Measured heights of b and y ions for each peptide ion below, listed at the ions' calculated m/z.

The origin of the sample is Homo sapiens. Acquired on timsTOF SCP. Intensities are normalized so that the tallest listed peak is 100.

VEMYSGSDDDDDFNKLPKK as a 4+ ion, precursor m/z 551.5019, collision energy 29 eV
275.208 43 y2
372.261 50 y3
610.254 43 b5
667.276 40 b6
667.833 81 y11^2+
725.346 100 y12^2+
840.889 49 y15^2+
922.421 100 y16^2+

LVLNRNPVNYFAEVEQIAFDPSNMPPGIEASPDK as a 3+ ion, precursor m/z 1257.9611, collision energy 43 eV
359.193 67 y3
446.225 30 y4
517.262 95 y5
646.304 48 y6
759.388 81 y7
851.393 100 y16^2+
913.463 70 y9
1010.515 19 y10
1036.052 100 b18^2+
1167.100 68 b20^2+
1381.684 49 b24^2+
1439.683 24 y14
1663.829 35 b30^2+

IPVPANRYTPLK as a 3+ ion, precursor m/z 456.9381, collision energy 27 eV
357.250 47 y3
456.259 40 b8^2+
458.297 44 y4
506.782 34 b9^2+
530.301 100 y9^2+
579.835 55 y10^2+
628.362 40 y11^2+
891.505 32 y7
1012.557 26 b9
1059.595 32 y9

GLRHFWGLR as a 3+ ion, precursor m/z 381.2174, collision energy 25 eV
232.640 41 b4^2+
327.214 32 b3
345.224 100 y3
408.219 28 y6^2+
464.273 26 b4
486.270 22 y7^2+
531.304 51 y4
611.341 31 b5
678.372 25 y5
815.431 26 y6
854.442 21 b7

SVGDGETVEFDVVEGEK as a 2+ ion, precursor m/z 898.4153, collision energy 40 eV
244.129 9 b3
276.155 5 y2
333.177 41 y3
359.156 29 b4
416.178 17 b5
462.219 100 y4
545.220 50 b6
561.288 40 y5
646.268 24 b7
660.356 22 y6
745.336 30 b8
775.383 31 y7
874.379 10 b9
922.452 42 y8
1021.447 13 b10
1051.494 62 y9
1136.474 11 b11
1150.563 21 y10
1235.543 9 b12
1251.610 29 y11
1334.611 10 b13
1380.653 9 y12
1437.674 1 y13
1463.654 5 b14
1552.701 1 y14
1609.723 4 y15
1649.718 9 b16

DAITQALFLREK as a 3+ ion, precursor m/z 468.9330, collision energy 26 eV
529.262 59 b5
545.341 45 y4
553.322 100 y9^2+
609.864 79 y10^2+
692.409 47 y5
805.493 59 y6
876.530 52 y7
1004.589 59 y8

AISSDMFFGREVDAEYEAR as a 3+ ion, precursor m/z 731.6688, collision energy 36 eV
272.160 58 b3
474.219 32 b5
538.262 37 y4
647.805 100 y11^2+
721.339 47 y12^2+
738.342 65 y6
794.873 58 y13^2+
853.369 51 y7
860.393 69 y14^2+
917.907 68 y15^2+
952.437 24 y8
1004.939 99 y17^2+

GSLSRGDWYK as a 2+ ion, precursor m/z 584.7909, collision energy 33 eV
345.177 100 b4
496.255 80 y3
501.278 79 b5
668.304 84 y5
673.326 78 b7
859.406 73 b8
911.437 76 y7
1022.469 91 b9
1111.553 33 y9

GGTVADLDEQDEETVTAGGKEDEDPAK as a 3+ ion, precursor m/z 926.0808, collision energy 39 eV
315.166 31 b4
386.203 61 b5
430.230 42 y4
501.230 86 b6
559.272 42 y5
658.820 84 y13^2+
674.299 43 y6
729.341 50 b8
931.437 81 y8
988.458 29 y9
1024.451 75 y19^2+
1081.964 100 y20^2+

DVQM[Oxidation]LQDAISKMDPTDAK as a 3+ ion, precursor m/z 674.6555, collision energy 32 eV
453.223 90 y8^2+
490.197 41 b4
531.277 43 y5
603.281 100 b5
646.304 68 y6
646.314 90 y12^2+
710.343 55 y13^2+
766.885 88 y14^2+
777.345 88 y7
840.403 60 y15^2+
904.432 52 y16^2+
905.440 79 y8

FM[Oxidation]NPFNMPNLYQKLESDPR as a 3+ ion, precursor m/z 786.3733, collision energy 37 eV
272.172 100 y2
295.111 52 b2
409.154 16 b3
506.207 48 b4
716.357 18 y6
730.381 54 y12^2+
821.381 14 b13^2+
844.452 27 y7
926.457 20 y15^2+
942.445 46 b15^2+
974.983 89 y16^2+
995.411 34 b8
1032.004 49 y17^2+
1043.474 43 b17^2+
1362.701 34 y11

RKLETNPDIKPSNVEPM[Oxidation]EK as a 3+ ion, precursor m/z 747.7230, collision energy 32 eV
523.745 72 y9^2+
534.296 100 b9^2+
587.792 81 y10^2+
598.343 95 b10^2+
644.334 83 y11^2+
742.421 66 b6
748.355 93 y6
861.463 66 b15^2+
922.441 19 y16^2+
954.500 57 b8
1046.482 43 y9

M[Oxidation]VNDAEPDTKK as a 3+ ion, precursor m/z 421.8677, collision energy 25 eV
394.711 100 y7^2+
491.282 59 y4
547.218 37 b5
588.335 37 y5
717.378 68 y6

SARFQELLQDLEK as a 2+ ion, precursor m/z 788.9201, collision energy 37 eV
389.239 85 y3
462.246 51 b4
632.325 82 y5
719.347 62 b6
745.409 57 y6
832.431 65 b7
945.515 62 b8
987.536 100 y8
1430.727 33 b12